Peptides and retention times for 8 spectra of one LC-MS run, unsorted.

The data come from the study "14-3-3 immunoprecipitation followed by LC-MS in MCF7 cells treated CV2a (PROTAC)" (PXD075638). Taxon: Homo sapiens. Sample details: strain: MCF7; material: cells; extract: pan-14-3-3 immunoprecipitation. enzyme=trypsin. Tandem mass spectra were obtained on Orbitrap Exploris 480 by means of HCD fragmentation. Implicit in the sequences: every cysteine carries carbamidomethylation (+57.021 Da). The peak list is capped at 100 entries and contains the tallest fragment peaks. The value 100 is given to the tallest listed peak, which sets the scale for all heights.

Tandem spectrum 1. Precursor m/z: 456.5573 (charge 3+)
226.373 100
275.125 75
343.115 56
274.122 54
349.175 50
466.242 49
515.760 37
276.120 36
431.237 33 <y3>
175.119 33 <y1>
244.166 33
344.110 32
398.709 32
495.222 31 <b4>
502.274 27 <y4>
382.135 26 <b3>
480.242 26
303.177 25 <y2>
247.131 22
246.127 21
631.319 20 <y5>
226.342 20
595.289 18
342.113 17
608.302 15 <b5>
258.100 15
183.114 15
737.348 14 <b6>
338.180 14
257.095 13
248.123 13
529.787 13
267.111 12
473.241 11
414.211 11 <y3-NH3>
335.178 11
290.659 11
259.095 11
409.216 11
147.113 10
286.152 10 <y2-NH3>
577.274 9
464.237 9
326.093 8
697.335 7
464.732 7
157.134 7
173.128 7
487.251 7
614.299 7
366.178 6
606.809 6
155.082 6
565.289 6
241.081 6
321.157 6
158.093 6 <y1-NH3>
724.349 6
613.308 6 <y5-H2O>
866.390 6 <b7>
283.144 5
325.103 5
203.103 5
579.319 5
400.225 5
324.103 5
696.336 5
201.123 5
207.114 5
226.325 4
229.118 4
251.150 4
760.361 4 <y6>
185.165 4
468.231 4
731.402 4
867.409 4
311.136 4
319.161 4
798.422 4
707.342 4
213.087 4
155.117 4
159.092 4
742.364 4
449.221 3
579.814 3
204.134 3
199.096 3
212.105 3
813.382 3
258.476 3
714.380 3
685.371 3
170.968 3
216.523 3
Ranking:
* DEHLLEEAQQR (0.99)
Probable co-eluting peptide: HEVPPHVYAVTEGAYR/4 at m/z 456.98, with 267.111 -> b2; 338.180 -> y2; 366.178 -> b3; 466.242 -> y4; 595.289 -> y5; 696.336 -> y6
RT: 27.3 min

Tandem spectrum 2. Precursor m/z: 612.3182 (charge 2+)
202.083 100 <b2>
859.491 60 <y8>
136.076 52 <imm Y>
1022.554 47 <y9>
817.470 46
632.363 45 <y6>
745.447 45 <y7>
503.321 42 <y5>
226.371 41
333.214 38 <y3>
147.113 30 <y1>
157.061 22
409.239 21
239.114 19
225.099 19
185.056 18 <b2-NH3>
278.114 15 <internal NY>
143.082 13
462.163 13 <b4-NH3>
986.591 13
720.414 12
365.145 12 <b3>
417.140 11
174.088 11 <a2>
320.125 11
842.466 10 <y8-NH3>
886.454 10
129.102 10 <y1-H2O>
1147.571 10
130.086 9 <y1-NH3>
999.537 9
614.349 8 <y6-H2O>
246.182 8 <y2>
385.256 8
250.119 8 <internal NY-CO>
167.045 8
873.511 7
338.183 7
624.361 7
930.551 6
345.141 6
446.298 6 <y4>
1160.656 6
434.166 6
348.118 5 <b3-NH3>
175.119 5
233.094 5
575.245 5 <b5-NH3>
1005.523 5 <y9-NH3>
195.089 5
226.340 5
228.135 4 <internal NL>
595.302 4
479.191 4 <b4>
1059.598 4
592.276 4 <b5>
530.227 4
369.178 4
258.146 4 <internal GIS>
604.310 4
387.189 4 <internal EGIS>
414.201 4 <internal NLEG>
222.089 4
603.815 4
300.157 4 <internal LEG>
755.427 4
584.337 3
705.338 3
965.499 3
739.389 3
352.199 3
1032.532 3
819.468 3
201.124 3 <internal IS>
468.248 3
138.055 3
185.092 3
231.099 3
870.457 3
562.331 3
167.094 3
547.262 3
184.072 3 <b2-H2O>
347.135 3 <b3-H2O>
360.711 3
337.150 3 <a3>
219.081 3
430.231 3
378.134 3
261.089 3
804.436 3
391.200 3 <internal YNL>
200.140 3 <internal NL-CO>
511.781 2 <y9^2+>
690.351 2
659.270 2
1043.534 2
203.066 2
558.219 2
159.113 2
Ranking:
* SNYNLEGISVK (0.99)
Probable co-eluting peptide: AASDIAM(+15.99)TELPPTHPIR/3 at m/z 612.65, with 143.082 -> b2; 175.119 -> y1; 345.141 -> b4; 385.256 -> y3; 720.414 -> y6; 817.470 -> y7; 930.551 -> y8; 1059.598 -> y9
RT: 41.3 min

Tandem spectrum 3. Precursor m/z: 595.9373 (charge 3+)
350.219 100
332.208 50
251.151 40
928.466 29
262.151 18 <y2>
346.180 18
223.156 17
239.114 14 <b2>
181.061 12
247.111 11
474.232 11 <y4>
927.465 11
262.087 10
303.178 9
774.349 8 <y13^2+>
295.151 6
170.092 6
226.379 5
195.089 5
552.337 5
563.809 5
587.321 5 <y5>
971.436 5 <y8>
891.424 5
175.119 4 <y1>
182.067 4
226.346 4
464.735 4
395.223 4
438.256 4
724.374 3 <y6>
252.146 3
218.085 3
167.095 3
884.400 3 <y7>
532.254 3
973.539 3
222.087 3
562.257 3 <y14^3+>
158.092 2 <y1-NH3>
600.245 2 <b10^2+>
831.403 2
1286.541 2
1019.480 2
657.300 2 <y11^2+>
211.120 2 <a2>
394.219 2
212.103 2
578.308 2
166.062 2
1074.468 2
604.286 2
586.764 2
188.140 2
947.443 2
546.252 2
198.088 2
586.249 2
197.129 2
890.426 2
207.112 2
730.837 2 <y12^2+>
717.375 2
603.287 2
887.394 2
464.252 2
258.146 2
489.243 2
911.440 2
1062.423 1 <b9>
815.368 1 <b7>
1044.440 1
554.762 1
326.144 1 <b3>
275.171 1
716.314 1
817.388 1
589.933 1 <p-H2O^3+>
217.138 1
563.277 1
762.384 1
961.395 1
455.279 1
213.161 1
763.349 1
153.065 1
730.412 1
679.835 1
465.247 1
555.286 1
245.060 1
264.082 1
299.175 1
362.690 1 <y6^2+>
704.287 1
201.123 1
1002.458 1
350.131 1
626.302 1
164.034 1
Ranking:
* THSFENVSCHLPDSR (0.99)
RT: 24.0 min

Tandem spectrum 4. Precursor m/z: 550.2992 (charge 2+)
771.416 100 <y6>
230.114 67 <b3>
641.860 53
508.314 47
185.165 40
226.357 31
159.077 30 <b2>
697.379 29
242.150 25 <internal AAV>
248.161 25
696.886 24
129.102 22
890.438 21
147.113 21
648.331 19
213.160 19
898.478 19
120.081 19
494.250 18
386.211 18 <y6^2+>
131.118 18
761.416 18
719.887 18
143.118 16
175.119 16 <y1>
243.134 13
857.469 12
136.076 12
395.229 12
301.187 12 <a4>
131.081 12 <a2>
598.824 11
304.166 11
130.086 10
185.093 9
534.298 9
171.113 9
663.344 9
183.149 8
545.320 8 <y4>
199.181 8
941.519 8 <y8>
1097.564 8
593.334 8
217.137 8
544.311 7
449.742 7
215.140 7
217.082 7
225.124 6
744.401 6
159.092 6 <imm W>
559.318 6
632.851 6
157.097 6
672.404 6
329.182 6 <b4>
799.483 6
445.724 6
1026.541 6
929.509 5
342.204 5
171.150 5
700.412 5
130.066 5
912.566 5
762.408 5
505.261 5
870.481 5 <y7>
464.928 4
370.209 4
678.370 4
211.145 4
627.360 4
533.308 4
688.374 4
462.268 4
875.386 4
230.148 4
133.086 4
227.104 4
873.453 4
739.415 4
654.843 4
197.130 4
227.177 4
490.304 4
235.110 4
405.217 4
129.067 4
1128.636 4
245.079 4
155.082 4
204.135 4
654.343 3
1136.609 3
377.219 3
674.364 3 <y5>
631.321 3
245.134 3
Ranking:
* SAAVPELWAR (0.99)
Probable co-eluting peptide: LVLEVAQHLGESTVR/3 at m/z 550.98, with 213.160 -> b2; 462.268 -> y4; 648.331 -> y6; 761.416 -> y7; 898.478 -> y8; 1026.541 -> y9; 1097.564 -> y10
RT: 49.4 min

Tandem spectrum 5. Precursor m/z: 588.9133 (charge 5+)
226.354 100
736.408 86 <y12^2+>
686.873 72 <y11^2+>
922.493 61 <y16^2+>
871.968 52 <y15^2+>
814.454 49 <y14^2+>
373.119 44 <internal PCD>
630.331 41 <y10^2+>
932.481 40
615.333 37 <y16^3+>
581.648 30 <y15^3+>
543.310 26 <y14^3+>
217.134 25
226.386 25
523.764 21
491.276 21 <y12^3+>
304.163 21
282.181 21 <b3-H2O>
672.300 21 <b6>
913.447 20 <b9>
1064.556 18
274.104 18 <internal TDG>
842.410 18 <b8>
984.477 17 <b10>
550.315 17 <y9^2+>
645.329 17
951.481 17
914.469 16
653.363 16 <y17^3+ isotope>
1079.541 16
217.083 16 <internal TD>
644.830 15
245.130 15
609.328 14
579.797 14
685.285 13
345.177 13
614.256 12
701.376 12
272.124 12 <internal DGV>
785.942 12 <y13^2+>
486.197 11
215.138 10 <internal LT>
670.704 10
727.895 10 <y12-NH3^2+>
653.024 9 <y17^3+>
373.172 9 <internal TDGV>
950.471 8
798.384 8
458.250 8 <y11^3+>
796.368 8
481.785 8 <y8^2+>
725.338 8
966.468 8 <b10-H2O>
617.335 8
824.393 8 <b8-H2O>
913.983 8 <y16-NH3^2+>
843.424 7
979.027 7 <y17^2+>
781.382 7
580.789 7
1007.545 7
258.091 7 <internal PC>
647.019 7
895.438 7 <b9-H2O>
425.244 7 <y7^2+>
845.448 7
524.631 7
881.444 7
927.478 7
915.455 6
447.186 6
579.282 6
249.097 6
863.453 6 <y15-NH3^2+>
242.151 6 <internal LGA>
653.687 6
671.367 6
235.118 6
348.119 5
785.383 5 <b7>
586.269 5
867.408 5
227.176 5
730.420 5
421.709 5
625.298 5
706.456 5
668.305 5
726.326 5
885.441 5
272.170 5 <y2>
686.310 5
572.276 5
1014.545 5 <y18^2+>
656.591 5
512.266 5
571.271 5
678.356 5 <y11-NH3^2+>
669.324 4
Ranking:
* VSLPCDLGAALTDGVVLCHLANHVRPR (0.99)
RT: 69.2 min

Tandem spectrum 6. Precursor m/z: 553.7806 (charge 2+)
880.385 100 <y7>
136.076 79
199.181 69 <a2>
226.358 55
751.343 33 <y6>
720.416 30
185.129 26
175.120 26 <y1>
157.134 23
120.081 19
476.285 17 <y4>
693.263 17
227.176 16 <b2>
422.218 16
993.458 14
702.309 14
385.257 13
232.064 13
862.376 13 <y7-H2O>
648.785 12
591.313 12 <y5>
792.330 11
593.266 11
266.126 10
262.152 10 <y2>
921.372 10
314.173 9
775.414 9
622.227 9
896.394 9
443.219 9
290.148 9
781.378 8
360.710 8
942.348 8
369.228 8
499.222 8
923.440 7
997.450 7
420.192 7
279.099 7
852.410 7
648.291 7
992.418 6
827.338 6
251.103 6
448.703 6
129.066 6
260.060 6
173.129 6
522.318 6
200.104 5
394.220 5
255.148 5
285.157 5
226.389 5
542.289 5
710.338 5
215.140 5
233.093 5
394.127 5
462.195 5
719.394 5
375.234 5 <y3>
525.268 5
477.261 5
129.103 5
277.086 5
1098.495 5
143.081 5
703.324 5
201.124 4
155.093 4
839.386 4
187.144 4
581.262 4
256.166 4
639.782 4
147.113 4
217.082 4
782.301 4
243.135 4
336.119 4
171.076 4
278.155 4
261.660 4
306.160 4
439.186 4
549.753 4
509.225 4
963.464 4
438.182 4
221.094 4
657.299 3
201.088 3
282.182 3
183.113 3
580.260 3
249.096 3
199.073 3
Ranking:
* LIECDTLSR (0.99)
Probable co-eluting peptide: YDDMAACMK/2 at m/z 552.71, with 147.113 -> y1; 278.155 -> y2; 279.099 -> b2; 394.127 -> b3; 438.182 -> y3; 509.225 -> y4; 580.260 -> y5
RT: 29.5 min

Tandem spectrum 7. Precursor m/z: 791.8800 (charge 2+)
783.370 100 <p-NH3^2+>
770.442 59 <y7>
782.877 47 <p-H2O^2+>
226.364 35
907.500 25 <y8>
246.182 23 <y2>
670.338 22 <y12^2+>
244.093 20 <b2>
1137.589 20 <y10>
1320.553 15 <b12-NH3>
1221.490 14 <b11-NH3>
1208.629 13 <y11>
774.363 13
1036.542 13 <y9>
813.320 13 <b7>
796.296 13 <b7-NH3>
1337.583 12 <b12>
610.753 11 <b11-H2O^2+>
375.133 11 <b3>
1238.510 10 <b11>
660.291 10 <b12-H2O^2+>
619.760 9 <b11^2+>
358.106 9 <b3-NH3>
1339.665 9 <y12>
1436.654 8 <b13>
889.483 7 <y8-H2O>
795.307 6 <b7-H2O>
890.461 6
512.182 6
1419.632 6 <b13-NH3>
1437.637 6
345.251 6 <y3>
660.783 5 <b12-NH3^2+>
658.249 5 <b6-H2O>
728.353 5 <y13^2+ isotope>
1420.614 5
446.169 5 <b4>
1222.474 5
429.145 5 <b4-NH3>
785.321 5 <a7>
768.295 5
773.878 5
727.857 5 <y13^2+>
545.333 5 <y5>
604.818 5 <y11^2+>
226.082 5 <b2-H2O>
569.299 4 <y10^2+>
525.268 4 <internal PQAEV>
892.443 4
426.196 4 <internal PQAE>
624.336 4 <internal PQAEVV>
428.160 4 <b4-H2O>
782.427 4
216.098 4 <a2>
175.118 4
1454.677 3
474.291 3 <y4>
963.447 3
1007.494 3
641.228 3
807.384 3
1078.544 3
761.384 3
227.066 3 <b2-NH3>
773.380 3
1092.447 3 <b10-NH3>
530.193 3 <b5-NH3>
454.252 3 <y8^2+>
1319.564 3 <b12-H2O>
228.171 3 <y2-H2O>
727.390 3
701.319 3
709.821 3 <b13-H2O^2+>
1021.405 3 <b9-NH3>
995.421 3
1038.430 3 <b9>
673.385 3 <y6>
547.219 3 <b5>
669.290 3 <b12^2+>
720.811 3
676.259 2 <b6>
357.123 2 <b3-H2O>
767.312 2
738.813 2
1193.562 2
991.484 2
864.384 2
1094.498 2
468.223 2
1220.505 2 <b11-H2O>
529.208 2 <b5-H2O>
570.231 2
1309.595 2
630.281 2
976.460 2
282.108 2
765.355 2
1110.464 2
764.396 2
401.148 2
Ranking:
* QDMATEHPQAEVVK (0.99)
RT: 19.5 min

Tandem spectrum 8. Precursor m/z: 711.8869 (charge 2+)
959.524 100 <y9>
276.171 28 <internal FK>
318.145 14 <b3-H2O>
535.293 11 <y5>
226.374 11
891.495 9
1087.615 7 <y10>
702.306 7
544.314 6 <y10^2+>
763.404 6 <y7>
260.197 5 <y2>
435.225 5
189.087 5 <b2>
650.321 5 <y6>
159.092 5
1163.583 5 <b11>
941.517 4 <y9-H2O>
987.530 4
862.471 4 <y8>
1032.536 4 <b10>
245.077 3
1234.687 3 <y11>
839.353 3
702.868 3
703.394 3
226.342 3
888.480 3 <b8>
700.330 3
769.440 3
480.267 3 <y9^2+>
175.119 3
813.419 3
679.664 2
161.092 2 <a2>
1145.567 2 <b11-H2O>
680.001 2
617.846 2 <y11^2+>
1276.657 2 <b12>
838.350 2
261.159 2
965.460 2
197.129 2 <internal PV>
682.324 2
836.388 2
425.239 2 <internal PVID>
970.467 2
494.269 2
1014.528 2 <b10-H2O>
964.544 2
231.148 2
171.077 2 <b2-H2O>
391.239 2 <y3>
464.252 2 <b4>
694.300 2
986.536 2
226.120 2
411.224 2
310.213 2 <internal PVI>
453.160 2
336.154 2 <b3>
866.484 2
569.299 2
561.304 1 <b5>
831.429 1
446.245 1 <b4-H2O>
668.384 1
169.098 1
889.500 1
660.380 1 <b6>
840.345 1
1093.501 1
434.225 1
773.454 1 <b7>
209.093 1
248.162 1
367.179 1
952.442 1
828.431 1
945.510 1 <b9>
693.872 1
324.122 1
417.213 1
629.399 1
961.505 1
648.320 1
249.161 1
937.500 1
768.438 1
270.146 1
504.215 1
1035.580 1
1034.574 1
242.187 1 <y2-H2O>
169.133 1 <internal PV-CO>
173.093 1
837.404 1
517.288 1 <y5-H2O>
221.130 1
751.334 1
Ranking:
* STFKPVIDGSMLK (0.99)
RT: 44.3 min